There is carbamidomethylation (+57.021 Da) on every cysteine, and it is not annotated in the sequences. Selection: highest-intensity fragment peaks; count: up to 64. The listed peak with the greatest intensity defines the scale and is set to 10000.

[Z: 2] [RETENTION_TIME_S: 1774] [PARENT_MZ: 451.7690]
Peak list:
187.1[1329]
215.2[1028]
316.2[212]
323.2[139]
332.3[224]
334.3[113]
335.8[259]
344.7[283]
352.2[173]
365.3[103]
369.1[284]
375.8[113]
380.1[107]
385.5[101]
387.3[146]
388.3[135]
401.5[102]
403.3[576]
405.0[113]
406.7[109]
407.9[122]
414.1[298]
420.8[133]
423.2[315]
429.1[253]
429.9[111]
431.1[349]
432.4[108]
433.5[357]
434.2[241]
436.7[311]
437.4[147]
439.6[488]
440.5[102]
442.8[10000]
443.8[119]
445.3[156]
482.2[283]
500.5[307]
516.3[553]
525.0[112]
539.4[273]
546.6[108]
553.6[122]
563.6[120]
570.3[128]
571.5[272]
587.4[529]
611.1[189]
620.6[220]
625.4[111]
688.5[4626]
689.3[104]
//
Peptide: TLTALAQGK
Assignment confidence: 0.99
Modified residues: none; Monoisotopic mass: 901.5233 Da; Precursor mass error: +0.2 ppm; Backbone bonds with an ion: 5 of 8; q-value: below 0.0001; Protein match: Transcription-repair-coupling factor (mfd, Q99WA0); Protein's organism: Staphylococcus aureus; Neutral mass: 901.523 Da; Residues whose order the peaks leave open: T1-L2, Q7-K9
Marked peaks: {"a2 or y2-NH3": 187.1, "b2": 215.2, "b3": 316.2, "y3": 332.3, "y4": 403.3, "precursor-H2O++": 442.8, "b5": 500.5, "y5": 516.3, "b6": 571.5, "y6": 587.4, "y7": 688.5, "y7 13C": 689.3}

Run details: This one is from Staphylococcus aureus subsp. aureus str. Newman. The study examines how a T-box riboswitch and RNase III/RNase J-mediated RNA decay control the methionine biosynthesis operon metICFE-mdh in Staphylococcus aureus. For proteomics, bacteria grown in chemically defined medium without methionine were given methionine and sampled over time, both for label-free protein quantification and for protein half-life determination by a SILAC-style heavy/light arginine and lysine medium switch. Conditions of this sample: strain: Newman; material: cells; medium: chemically defined medium without methionine; treatment: methionine addition after methionine deprivation; dose: 10 mM methionine; time: 240 min after methionine addition; method: Orbitrap Elite, label-free. Enzyme used for proteolysis: trypsin. Spectra were acquired by CID fragmentation. Fragments were measured at unit resolution, so match them within 0.5 m/z.